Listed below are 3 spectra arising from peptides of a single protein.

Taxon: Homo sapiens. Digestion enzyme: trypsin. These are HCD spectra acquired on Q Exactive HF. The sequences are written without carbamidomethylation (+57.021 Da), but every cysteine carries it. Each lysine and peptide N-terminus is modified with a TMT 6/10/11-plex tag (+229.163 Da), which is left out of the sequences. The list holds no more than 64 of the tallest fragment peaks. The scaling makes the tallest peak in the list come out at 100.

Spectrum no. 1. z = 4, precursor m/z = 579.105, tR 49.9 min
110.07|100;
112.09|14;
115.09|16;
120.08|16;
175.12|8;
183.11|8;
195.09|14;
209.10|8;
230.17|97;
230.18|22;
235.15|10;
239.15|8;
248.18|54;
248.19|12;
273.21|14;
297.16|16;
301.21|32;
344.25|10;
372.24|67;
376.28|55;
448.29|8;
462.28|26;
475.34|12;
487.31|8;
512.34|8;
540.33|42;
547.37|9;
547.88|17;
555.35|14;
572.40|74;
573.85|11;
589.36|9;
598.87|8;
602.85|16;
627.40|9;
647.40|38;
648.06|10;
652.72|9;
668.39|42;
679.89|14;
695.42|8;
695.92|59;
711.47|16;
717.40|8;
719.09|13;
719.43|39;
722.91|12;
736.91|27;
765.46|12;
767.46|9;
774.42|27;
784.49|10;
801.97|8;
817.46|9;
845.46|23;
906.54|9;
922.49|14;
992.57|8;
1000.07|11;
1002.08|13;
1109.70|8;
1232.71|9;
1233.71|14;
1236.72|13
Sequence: AAPAQVRPPSPGNIRPVK 99%
Ion assignments: imm. R-NH3 (112.09); tag ion (230.17); a1+ (273.21); PAQ internal (297.16); b1+ (301.21); a2+ (344.25); b2+ (372.24); y1+ (376.28); b7++ (462.28); y2+ (475.34); a4+ (512.34); b4+ (540.33); y8++ (555.35); y3+ (572.40); y9++ (598.87); b10++ (602.85); y10++ (647.40); y16+++ (648.06); b5+ (668.39); b12++ (679.89); y11++ (695.92); y4-NH3+ (711.47); b13++ (736.91); y12-NH3++ (765.46); b6+ (767.46); b7-NH3+ (906.54); y8+ (1109.70)

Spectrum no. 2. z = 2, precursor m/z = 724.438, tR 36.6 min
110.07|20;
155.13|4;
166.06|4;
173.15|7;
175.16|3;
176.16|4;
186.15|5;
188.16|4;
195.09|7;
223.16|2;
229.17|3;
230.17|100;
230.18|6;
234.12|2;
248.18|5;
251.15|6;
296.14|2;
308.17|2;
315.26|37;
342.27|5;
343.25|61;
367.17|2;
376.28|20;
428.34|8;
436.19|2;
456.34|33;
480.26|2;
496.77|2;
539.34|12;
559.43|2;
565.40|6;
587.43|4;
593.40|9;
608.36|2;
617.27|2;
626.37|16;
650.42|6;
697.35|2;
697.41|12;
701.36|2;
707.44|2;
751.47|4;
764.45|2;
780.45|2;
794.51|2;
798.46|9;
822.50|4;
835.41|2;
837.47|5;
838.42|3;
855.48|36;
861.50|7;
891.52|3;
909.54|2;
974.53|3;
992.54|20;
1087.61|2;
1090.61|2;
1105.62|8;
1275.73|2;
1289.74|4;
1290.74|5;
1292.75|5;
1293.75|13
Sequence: IIHGTASYK 99%
Ion assignments: imm. H (110.07); HG internal (195.09); IH-CO internal (223.16); tag ion (230.17); IH internal (251.15); HGT internal (296.14); IHG internal (308.17); a1+ (315.26); b1+ (343.25); HGTA internal (367.17); y1+ (376.28); a2+ (428.34); b2+ (456.34); y7++ (496.77); y2+ (539.34); a3+ (565.40); b3+ (593.40); y3-H2O+ (608.36); y3+ (626.37); b4+ (650.42); y4+ (697.41); b5+ (751.47); y5-H2O+ (780.45); a6+ (794.51); y5+ (798.46); b6+ (822.50); y6-H2O+ (837.47); y6+ (855.48); b7-H2O+ (891.52); b7+ (909.54); y7-H2O+ (974.53); y7+ (992.54); y8-H2O+ (1087.61); y8+ (1105.62)

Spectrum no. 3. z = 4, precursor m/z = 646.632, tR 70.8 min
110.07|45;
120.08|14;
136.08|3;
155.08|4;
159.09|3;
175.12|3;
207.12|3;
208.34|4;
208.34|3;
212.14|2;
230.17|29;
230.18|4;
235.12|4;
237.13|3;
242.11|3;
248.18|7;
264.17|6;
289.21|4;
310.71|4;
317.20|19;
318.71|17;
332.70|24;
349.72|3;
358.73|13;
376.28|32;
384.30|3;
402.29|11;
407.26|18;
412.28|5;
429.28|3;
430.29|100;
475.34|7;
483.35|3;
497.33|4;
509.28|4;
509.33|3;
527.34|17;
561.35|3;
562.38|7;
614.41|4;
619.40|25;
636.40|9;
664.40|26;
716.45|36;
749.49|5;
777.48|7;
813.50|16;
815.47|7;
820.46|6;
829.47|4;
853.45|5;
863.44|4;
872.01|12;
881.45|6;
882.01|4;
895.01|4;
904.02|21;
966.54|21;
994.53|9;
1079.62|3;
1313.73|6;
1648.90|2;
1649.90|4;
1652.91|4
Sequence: SLPHLPGTPRPTSSLPPGSVK 99%
Ion assignments: imm. H (110.07); PG internal (155.08); PH-CO internal (207.12); tag ion (230.17); PH internal (235.12); PGS internal (242.11); a1+ (289.21); b1+ (317.20); b4++ (332.70); y5-H2O++ (349.72); y5++ (358.73); y1+ (376.28); a2+ (402.29); y6++ (407.26); b2-H2O+ (412.28); b2+ (430.29); y2+ (475.34); PGTPR internal (509.28); b3-H2O+ (509.33); b3+ (527.34); y3+ (562.38); y4+ (619.40); a4+ (636.40); b4+ (664.40); y5+ (716.45); a5+ (749.49); b5+ (777.48); y6+ (813.50); b14-H2O++ (820.46); b14++ (829.47); y16-H2O++ (895.01); y16++ (904.02)

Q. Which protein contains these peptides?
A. Ensconsin (MAP7, Q14244).

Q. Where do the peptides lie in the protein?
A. IIHGTASYK (287-295), SLPHLPGTPRPTSSLPPGSVK (335-355), AAPAQVRPPSPGNIRPVK (356-373).

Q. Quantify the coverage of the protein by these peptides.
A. 48 out of 749 residues (6%).